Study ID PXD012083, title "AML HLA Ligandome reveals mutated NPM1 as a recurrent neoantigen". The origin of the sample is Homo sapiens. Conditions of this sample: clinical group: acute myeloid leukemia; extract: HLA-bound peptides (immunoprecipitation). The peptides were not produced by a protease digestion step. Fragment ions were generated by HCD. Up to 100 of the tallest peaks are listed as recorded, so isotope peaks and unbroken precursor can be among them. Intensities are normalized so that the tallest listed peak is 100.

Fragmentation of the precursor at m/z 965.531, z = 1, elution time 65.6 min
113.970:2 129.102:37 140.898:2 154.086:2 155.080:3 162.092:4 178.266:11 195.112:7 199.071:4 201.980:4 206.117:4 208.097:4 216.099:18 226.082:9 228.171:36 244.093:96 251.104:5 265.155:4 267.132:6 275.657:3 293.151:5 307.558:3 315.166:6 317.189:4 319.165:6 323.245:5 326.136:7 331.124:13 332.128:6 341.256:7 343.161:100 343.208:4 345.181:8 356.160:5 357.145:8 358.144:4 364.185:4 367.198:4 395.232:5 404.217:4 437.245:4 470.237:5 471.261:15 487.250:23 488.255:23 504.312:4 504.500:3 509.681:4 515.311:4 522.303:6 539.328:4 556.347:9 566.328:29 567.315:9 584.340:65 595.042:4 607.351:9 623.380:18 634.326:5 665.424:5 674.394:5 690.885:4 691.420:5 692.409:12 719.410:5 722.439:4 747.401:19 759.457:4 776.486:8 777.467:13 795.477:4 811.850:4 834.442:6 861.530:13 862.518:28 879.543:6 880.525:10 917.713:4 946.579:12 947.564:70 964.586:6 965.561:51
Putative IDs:
- NEVKIYSL | 99%
Mods: none; Calculated monoisotopic mass: 964.5229 Da; Cleavages seen: 6 of 7; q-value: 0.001; Organism: Homo sapiens
Assignments: 623.380 = y(5), 722.439 = y(6) +V, 244.093 = b(2) +NE, 343.161 = b(3) +V, 471.261 = b(4) +K, 584.340 = b(5) +I, 747.401 = b(6) +Y, 834.442 = b(7) +S, 364.185 = y(3)-H2O, 566.328 = b(5)-H2O, 567.315 = b(5)-NH3, 216.099 = a(2), 315.166 = a(3), 556.347 = a(5), 719.410 = a(6), 228.171 = int VK, 251.104 = int YS, 341.256 = int VKI